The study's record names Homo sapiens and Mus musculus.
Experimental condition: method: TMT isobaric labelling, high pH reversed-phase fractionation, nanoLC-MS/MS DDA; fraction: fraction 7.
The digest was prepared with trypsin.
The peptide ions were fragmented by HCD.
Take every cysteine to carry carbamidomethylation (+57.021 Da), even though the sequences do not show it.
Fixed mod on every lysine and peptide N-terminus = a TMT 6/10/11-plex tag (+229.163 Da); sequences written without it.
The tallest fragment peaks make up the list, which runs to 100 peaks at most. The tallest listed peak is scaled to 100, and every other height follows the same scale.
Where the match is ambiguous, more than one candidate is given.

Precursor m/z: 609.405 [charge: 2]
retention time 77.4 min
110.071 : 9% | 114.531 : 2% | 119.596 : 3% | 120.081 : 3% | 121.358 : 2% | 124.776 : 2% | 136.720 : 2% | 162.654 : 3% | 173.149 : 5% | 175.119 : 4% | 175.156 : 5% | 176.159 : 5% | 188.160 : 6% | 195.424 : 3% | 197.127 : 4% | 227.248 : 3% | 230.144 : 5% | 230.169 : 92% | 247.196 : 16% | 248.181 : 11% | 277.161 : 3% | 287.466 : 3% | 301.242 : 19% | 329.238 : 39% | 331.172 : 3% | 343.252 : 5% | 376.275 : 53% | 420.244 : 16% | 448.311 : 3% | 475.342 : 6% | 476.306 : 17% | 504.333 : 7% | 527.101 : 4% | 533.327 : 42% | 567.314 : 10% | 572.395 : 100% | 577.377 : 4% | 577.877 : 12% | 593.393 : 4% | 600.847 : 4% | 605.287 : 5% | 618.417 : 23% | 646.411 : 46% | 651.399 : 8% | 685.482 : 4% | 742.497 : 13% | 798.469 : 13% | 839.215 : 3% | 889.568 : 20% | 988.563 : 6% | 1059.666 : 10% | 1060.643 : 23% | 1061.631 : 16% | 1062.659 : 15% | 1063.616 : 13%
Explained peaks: y1 +K (376.28); y2 +V (475.34); y3 +P (572.40); y4 +I (685.48); y5 +G (742.50); y6 +F (889.57); b1 +V (329.24); b2 +F (476.31); b3 +G (533.33); b4 +I (646.41); a1 (301.24); a2 (448.31); a4 (618.42); PV internal (197.13); imm F (120.08); cleaved tag (230.17)
Peptide: VFGIPVK
Conf.: very high
Calculated monoisotopic mass: 1216.7949 Da
Cleavages seen: 6 of 6
Precursor neutral mass: 1216.795 Da
Order not fixed by the main ion series: none